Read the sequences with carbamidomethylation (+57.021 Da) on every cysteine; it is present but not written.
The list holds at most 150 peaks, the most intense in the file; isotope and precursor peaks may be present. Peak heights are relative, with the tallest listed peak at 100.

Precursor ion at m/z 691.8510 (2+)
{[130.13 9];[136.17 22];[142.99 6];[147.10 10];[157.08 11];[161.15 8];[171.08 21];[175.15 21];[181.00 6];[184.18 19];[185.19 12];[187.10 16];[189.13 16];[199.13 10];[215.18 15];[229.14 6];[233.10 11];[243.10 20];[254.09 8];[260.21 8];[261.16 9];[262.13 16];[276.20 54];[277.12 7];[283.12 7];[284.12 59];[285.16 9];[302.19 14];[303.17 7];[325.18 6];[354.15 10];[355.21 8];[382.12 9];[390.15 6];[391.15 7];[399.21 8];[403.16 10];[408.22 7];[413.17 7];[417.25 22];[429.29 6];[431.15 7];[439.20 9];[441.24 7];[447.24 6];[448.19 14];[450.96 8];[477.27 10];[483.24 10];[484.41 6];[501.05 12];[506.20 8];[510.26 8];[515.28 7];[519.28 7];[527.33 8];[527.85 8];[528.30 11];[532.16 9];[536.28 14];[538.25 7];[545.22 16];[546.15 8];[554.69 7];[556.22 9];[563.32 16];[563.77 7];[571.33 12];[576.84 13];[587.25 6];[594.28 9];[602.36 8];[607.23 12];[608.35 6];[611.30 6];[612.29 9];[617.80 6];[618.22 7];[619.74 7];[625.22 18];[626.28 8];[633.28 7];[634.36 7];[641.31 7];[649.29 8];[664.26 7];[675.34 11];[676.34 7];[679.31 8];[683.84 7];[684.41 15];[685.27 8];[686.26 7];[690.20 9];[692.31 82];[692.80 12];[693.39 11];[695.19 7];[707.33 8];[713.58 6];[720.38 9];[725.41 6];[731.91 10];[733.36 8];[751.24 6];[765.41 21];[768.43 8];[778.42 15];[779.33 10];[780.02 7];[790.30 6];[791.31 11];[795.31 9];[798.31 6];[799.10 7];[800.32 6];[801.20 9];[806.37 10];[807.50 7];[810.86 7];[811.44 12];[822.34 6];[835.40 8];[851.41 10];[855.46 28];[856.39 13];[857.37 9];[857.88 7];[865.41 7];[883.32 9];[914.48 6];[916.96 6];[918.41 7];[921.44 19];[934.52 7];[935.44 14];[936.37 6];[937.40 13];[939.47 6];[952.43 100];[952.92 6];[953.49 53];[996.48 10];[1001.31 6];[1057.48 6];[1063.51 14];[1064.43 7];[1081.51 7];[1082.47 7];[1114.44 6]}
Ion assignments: 147.10 y1, 303.17 y3, 417.25 y4, 545.22 y5, 855.46 y7, 952.43 y8, 1081.51 y9, 189.13 b2, 302.19 b3, 431.15 b4, 528.30 b5, 130.13 y1-NH3, 229.14 y2-NH3, 399.21 y4-H2O, 527.33 y5-H2O, 675.34 y6-NH3, 934.52 y8-H2O, 935.44 y8-NH3, 171.08 b2-H2O, 284.12 b3-H2O, 413.17 b4-H2O, 510.26 b5-H2O, 161.15 a2, 403.16 a4, 1063.51 b9-NH3 or y9-H2O, 136.17 immonium Y, 856.39 y7 isotope, 936.37 y8-NH3 isotope
Proposed peptides:
#1 STLEPYFQNGVK [99%]
Chemical formula: C63H95N15O20
Monoisotopic mass: 1381.6878 Da
Backbone bonds with an ion: 8 of 11
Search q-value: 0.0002
From protein: Glyceraldehyde-3-phosphate dehydrogenase (Tery_3274, Q10ZD8)
Neutral mass: 1381.687 Da
Order taken from the database: S1-T2, Y6-F7, G10-V11

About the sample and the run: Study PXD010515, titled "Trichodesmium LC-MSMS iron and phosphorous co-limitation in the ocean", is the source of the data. organism=Trichodesmium erythraeum IMS101. Sample details: strain: IMS101. The protease here was trypsin. Run on Orbitrap Fusion. Fragment masses are of low resolution, good to about 0.5 m/z.